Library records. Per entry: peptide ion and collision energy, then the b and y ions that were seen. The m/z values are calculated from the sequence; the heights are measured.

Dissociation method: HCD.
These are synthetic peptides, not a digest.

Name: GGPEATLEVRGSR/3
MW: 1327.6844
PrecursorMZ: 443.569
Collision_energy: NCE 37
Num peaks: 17
115.050 4 b2
175.119 13 y1
212.103 6 b3
238.140 1 y4++
262.151 2 y2
287.675 43 y5++
319.172 11 y3
341.146 1 b4
352.196 5 y6++
408.738 11 y7++
459.262 33 y8++
494.780 100 y9++
559.302 94 y10++
574.342 2 y5
607.828 8 y11++
703.385 2 y6
816.469 2 y7

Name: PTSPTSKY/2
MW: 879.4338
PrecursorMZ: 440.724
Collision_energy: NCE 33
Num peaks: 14
182.081 77 y1
199.108 82 b2
286.140 54 b3
298.158 16 y5++
310.176 49 y2
392.198 20 y7++
397.208 42 y3
484.240 17 b5
498.256 19 y4
571.272 15 b6
595.309 100 y5
682.341 73 y6
699.367 10 b7
783.388 66 y7

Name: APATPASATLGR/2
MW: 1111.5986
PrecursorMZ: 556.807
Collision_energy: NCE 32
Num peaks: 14
169.097 21 b2
175.119 5 y1
240.134 9 b3
341.182 14 b4
386.719 14 y8++
437.243 6 y9++
446.272 1 y4
517.309 3 y5
521.288 8 y11++
604.341 8 y6
675.378 8 y7
772.431 100 y8
873.479 11 y9
944.516 18 y10

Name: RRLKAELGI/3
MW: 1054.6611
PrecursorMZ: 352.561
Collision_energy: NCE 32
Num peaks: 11
132.102 65 y1
157.108 5 b2++
189.123 34 y2
277.698 11 b4++
313.210 17 b2
377.738 94 b6++
426.294 14 b3
434.280 23 b7++
462.791 100 b8++
554.389 3 b4
754.468 11 b6

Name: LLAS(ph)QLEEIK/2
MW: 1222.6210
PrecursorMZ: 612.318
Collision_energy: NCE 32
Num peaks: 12
147.113 48 y1
227.175 100 b2
260.197 41 y2
298.213 7 b3
389.239 18 y3
518.282 28 y4
555.776 7 y9++
631.366 32 y5
759.425 18 y6
926.423 24 y7
997.460 29 y8
1110.544 10 y9

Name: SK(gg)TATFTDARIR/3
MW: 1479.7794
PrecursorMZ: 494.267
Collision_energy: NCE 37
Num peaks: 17
175.119 17 y1
258.174 55 y4++
288.203 5 y2
315.688 2 y5++
330.177 5 b2
366.212 4 y6++
431.225 4 b3
439.746 8 y7++
490.270 22 y8++
515.341 11 y4
525.788 42 y9++
576.312 100 y10++
630.368 3 y5
697.381 2 y11++
731.416 5 y6
878.484 3 y7
979.532 3 y8

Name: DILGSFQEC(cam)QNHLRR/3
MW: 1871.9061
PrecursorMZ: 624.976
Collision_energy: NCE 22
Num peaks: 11
229.118 34 b2
342.202 7 b3
399.224 2 b4
486.256 1 b5
492.251 2 y7++
556.773 2 y8++
620.802 4 y9++
694.336 9 y10++
737.852 14 y11++
766.363 91 y12++
822.905 100 y13++

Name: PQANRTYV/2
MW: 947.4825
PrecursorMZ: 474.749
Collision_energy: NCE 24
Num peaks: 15
118.086 5 y1
226.119 47 b2
281.150 5 y2
284.154 1 b5++
297.156 7 b3
334.677 7 b6++
416.209 46 b7++
426.222 8 y7++
538.298 2 y4
567.300 3 b5
652.341 13 y5
668.347 5 b6
723.378 100 y6
831.411 7 b7
851.437 43 y7